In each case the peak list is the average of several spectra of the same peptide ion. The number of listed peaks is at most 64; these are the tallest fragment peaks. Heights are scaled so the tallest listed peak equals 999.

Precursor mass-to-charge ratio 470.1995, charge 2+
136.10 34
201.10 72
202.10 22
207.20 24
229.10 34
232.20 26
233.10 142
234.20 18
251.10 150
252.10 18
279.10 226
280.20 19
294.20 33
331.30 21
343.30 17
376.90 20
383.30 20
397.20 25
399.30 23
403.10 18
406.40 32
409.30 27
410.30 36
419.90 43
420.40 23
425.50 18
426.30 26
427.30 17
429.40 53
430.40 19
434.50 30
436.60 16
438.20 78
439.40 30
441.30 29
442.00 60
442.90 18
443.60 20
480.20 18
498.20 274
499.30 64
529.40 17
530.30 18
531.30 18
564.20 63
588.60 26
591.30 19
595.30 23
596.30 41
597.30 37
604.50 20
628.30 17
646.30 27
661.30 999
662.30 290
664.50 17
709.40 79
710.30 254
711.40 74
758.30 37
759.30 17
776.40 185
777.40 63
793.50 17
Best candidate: YDYGM(ox)FK (secure, 99%)
Modified residues: oxidation on M5
Formula: C44H58N8O13S
Share of listed intensity explained: 55%
Bonds covered: 5 of 6
Taxon: Escherichia coli
Residues the ladder does not order: F6-K7
Fragment ions:
661.30  y5
662.30  y5 isotope
498.20  y4
279.10  b2
776.40  y6
251.10  a2
777.40  y6 isotope
758.30  y6-H2O
294.20  y2
441.30  y3
646.30  b5
331.30  y5++

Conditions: Sample from Escherichia coli. The experiment used CID for fragmentation. Fragment tolerance: 0.5 m/z.